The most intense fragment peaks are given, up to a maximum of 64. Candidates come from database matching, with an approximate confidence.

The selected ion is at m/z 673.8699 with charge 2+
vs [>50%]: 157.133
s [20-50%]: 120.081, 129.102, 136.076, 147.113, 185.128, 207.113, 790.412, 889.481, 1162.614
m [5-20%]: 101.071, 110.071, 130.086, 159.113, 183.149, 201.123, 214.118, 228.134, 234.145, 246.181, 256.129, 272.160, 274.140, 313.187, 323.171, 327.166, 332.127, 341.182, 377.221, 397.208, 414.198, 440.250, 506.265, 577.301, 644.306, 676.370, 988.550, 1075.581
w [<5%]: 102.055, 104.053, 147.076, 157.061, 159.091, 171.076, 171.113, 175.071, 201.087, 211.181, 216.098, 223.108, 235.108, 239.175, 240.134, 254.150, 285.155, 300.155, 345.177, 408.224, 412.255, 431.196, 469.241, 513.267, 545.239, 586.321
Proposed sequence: AISSVVNVAEMVK
Match confidence: 99%
Elemental formula: C58H103N15O19S
Precursor mass error: -1.7 ppm
Share of listed intensity explained: 70%
Bond coverage: 11 of 12
Protein: DNA/RNA-binding protein ALBA2 (ALBA2, Q8IDN4)
Residues: 48-60
Protein's organism: Plasmodium falciparum
Labelled peaks: 147.113 (y1) | 246.181 (y2) | 377.221 (y3) | 506.265 (y4) | 577.301 (y5) | 676.370 (y6) | 790.412 (y7) | 889.481 (y8) | 988.550 (y9) | 1075.581 (y10) | 1162.614 (y11) | 185.128 (b2) | 272.160 (b3) | 129.102 (y1-H2O) | 130.086 (y1-NH3) | 254.150 (b3-H2O) | 341.182 (b4-H2O) | 440.250 (b5-H2O) | 157.133 (a2) | 147.076 (internal SS-CO) | 157.061 (internal SS-H2O) | 171.113 (internal VA) | 175.071 (internal SS) | 201.087 (internal AE) | 201.123 (internal IS) | 214.118 (internal VN) | 256.129 (internal SSV-H2O) | 274.140 (internal SSV) | 285.155 (internal NVA) | 300.155 (internal VAE) | 313.187 (internal VVN) | 332.127 (internal AEM) | 412.255 (internal VVNV) | 414.198 (internal NVAE) | 431.196 (internal VAEM) | 102.055 (imm. E) | 104.053 (imm. M)

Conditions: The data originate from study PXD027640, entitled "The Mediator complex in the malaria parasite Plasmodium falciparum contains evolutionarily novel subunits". The sample was obtained from Plasmodium falciparum 3D7. Conditions of this sample: strain: 3D7; genotype: PfMed31 HA-tagged; treatment: bait: PfMed31-HA. The proteins were cleaved with trypsin. The instrument in this experiment was Q Exactive.